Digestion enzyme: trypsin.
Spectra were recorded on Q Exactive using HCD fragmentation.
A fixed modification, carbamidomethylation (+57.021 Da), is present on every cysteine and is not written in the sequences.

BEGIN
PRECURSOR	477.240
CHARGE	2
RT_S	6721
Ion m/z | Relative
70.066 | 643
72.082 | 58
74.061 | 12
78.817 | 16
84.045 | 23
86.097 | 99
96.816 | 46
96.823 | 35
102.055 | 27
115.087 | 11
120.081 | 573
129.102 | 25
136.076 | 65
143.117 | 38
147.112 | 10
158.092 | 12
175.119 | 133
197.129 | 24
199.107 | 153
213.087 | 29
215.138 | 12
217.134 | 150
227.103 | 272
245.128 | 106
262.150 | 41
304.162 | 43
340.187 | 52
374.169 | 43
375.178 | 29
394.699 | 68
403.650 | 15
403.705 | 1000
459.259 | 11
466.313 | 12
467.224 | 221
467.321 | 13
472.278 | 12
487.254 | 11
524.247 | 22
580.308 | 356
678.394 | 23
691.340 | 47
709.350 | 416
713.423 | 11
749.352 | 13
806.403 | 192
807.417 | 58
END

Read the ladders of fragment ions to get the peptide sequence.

The precursor's neutral mass is 952.465 Da, given m/z 477.240 and charge 2+.

y series, C-terminal end first, starting from the mass of water plus a proton (19.018):
y1 175.119: +156.101 = R
y2 304.162: +129.043 = E
y3 467.224: +163.062 = Y
y4 580.308: +113.084 = L/I
y5 709.350: +129.042 = E
y6 806.403: +97.053 = P
The whole peptide (MH+) lies 147.07 above the last y ion, matching F

b series | from N-terminus | start H+ (1.007):
b2 245.128: +244.121 = a gap that could be F + P, or L/I + M
b3 374.169: +129.041 = E
b4 487.254: +113.085 = L/I
MH+ less water exceeds the last b ion by 448.21, corresponding to an unread stretch

The spectrum is assigned to FPEIYER, calculated mass 952.465 Da. The ladders do not distinguish L from I.

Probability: 99%
Ions assigned: 70.07: imm P; 84.05: imm E-18; 86.10: imm L/I; 102.06: imm E; 120.08: imm F; 136.08: imm Y; 158.09: y1-17; 175.12: y1; 199.11: internal PE-28; 217.13: a2; 227.10: internal PE; 245.13: b2; 304.16: y2; 340.19: internal PEI; 374.17: b3; 394.70: y6-18^2; 403.71: y6^2; 459.26: a4; 467.22: y3; 487.25: b4; 580.31: y4; 691.34: y5-18; 709.35: y5; 806.40: y6